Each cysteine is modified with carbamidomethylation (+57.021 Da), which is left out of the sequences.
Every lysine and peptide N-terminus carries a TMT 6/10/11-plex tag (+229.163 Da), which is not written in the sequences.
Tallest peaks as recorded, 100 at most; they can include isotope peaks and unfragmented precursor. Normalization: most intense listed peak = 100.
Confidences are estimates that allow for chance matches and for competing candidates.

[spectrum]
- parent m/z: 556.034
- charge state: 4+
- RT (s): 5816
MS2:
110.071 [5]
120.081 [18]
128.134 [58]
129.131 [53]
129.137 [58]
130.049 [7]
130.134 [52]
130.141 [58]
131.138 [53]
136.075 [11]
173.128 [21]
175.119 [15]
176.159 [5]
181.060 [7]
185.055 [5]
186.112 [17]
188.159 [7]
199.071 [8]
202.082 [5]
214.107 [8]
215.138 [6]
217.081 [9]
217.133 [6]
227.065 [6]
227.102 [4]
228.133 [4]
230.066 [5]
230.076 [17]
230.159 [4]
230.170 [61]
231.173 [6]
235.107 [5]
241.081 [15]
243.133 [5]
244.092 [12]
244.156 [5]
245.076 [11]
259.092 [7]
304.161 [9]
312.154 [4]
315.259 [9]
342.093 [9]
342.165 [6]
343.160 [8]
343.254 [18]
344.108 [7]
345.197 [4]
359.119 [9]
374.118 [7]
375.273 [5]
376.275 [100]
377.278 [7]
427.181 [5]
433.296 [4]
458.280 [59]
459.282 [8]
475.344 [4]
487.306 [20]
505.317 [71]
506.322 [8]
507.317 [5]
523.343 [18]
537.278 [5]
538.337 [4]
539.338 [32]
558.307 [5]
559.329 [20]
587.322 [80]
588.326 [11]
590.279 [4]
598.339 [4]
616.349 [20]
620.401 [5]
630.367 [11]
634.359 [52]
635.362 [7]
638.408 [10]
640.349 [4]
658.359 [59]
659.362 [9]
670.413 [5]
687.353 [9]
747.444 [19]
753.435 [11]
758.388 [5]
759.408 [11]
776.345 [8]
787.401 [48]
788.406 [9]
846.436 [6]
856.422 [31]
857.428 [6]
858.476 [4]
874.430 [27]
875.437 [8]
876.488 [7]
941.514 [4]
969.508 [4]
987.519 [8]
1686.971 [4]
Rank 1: IDEAESLNDEELEEK, probability 0.99
Molecular formula: C88[13C]8H155N19[15N]2O38
Calculated monoisotopic mass: 2220.1051 Da
Matched intensity: 78%
Backbone bonds with an ion: 12 of 14
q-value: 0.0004
Protein: SWI/SNF-related matrix-associated actin-dependent regulator of chromatin subfamily A member 5 (SMARCA5, O60264)
Taxon: Homo sapiens
Peak identities:
tag reporter 128.134
tag reporter 129.131
tag reporter 129.137
tag reporter 130.134
tag reporter 130.141
tag reporter 131.138
ES-18 internal 199.071
ND-28 internal 202.082
EL-28 internal 215.138
ES internal 217.081
DE-18 internal 227.065
LN internal 228.133
ND internal 230.076
whole tag 230.170
whole tag iso1 231.173
EE-18 internal 241.081
EL internal 243.133
y(2)-18^2 244.156
DE internal 245.076
EE internal 259.092
a(1) 315.259
LND internal 343.160
b(1) 343.254
NDE internal 359.119
DEE internal 374.118
y(1) 376.275
y(1) iso1 377.278
b(2) 458.280
b(2) iso1 459.282
y(2)-18 487.306
y(2) 505.317
y(2) iso1 506.322
a(3) 559.329
b(3) 587.322
b(3) iso1 588.326
y(3)-18 616.349
a(4) 630.367
y(3) 634.359
y(3) iso1 635.362
b(4)-18 640.349
b(4) 658.359
b(4) iso1 659.362
y(4) 747.444
a(5) 759.408
b(5) 787.401
b(5) iso1 788.406
a(6) 846.436
b(6)-18 856.422
b(6)-18 iso1 857.428
y(5)-18 858.476
b(6) 874.430
b(6) iso1 875.437
y(5) 876.488
b(7)-18 969.508
b(7) 987.519

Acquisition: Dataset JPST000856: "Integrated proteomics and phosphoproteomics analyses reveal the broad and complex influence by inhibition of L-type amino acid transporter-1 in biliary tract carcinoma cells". Sample organism: Homo sapiens. Sample details: strain: KKU-213; material: biliary tract cancer cells; extract: whole proteome. Digestion was done with trypsin. MS used: Q Exactive.